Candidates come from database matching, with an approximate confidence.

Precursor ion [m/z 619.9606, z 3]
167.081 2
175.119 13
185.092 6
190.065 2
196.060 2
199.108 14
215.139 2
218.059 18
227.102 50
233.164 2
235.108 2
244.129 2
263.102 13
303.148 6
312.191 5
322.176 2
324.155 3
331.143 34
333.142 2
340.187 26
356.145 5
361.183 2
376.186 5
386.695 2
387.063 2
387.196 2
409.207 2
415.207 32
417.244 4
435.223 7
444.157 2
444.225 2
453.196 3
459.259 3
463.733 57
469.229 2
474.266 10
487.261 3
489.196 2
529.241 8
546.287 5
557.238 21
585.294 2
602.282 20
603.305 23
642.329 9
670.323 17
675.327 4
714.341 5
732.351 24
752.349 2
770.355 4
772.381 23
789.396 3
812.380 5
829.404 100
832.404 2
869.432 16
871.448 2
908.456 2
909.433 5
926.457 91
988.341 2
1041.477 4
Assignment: C[Carbamidomethyl]GLPEIFDPPEELE[Carbamidomethyl]R
Est. probability: 70%
Precursor neutral mass: 1856.860 Da
What each peak is:
| m/z | ion |
|---|---|
| 175.119 | y1 |
| 190.065 | a2 |
| 199.108 | PE-CO internal |
| 218.059 | b2 |
| 227.102 | PE internal |
| 235.108 | FD-CO internal |
| 263.102 | FD internal |
| 303.148 | a3 |
| 322.176 | LPE-H2O internal |
| 324.155 | PPE internal |
| 331.143 | b3 |
| 340.187 | LPE internal |
| 356.145 | PEE internal |
| 361.183 | y2 |
| 376.186 | IFD internal |
| 415.207 | y6++ |
| 453.196 | PPEE internal |
| 463.733 | y7++ |
| 469.229 | PEEL internal |
| 474.266 | y3 |
| 529.241 | a5 |
| 557.238 | b5 |
| 585.294 | y4-H2O |
| 602.282 | PEIFD internal |
| 603.305 | y4 |
| 642.329 | a6 |
| 670.323 | b6 |
| 714.341 | y5-H2O |
| 732.351 | y5 |
| 752.349 | PPEELE[Carbamidomethyl] internal |
| 812.380 | y6-NH3 |
| 829.404 | y6 |
| 909.433 | y7-NH3 |
| 926.457 | y7 |
| 1041.477 | y8 |

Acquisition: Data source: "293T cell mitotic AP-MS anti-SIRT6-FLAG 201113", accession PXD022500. Taxonomy: Homo sapiens. Sample conditions: strain: HEK293T; material: cells; treatment: paclitaxel (mitotic arrest); time: mitosis; medium: DMEM with 10% fetal bovine serum; extract: anti-FLAG immunoprecipitation, in-gel digest. The digestion used trypsin. Run on Q Exactive HF, fragmented with HCD.